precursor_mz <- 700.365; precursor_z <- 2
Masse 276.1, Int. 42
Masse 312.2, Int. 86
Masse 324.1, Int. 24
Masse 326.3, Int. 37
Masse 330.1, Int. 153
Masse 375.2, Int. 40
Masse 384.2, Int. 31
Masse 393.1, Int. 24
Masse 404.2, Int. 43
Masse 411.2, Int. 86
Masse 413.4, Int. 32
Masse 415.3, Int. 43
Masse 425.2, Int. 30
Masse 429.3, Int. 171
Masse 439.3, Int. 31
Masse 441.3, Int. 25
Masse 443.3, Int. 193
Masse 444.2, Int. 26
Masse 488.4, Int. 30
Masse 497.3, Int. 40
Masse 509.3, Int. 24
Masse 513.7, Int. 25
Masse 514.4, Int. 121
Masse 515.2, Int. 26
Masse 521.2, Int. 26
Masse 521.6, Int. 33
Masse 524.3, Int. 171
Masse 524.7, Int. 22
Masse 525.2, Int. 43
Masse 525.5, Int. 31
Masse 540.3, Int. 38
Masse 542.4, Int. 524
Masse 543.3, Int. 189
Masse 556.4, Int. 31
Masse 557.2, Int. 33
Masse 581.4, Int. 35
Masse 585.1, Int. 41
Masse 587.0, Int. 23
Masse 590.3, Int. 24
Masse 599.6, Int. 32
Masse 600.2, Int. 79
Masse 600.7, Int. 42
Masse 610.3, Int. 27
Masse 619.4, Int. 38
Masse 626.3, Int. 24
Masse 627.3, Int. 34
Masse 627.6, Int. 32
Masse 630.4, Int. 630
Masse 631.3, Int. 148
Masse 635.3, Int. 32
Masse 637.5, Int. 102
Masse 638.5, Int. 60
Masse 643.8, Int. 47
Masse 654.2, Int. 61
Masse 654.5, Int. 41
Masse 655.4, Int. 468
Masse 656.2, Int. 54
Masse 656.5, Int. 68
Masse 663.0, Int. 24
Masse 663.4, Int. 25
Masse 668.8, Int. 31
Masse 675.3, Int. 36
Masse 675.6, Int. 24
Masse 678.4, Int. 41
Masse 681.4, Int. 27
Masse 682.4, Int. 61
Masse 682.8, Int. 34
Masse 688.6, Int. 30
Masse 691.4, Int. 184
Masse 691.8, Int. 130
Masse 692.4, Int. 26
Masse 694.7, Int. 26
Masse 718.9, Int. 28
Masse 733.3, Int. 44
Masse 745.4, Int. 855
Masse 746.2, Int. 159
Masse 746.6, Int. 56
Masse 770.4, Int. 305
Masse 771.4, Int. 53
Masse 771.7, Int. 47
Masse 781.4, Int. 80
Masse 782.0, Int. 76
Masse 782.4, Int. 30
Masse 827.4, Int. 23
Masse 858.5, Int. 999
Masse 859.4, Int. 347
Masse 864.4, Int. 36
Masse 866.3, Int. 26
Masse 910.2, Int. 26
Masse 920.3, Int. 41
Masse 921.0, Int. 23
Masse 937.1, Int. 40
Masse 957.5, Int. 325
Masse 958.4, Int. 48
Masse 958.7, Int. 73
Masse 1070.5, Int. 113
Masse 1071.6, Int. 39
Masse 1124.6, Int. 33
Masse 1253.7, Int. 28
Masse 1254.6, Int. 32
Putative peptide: ISELVLDPEQEK [firm, 99%]
Modifications: none | Molecular formula: C61H102N14O23 | Explained intensity: 69% | Cleavages seen: 8 of 11 | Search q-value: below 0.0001 | Protein's organism: Prymnesium parvum
Fragment matches:
* 276.1 = y2
* 312.2 = b3-H2O
* 330.1 = b3
* 404.2 = y3
* 415.3 = a4
* 425.2 = b4-H2O
* 443.3 = b4
* 444.2 = b4 isotope
* 514.4 = a5
* 524.3 = b5-H2O
* 542.4 = b5
* 543.3 = b5 isotope
* 630.4 = y5
* 631.3 = y5 isotope
* 637.5 = b6-H2O
* 655.4 = b6
* 691.4 = p-H2O++
* 745.4 = y6
* 746.2 = y6 isotope
* 770.4 = b7
* 771.4 = b7 isotope
* 858.5 = y7
* 859.4 = y7 isotope
* 957.5 = y8
* 958.4 = y8 isotope
* 1070.5 = y9
* 1071.6 = y9 isotope
* 1124.6 = b10
* 1253.7 = b11

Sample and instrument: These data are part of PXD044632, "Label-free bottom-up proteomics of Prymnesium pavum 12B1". The sample was sourced from Prymnesium parvum. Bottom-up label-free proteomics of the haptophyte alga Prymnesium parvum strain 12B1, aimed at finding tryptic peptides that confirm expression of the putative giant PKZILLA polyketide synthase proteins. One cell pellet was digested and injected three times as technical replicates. The sample: strain: 12B1; material: lyophilized cell pellet; extract: tryptic peptides (urea/SDS lysate). The protease used was trypsin. Acquisition details: instrument Orbitrap Fusion, fragmentation CID. MS2 resolution: low (0.5 m/z tolerance).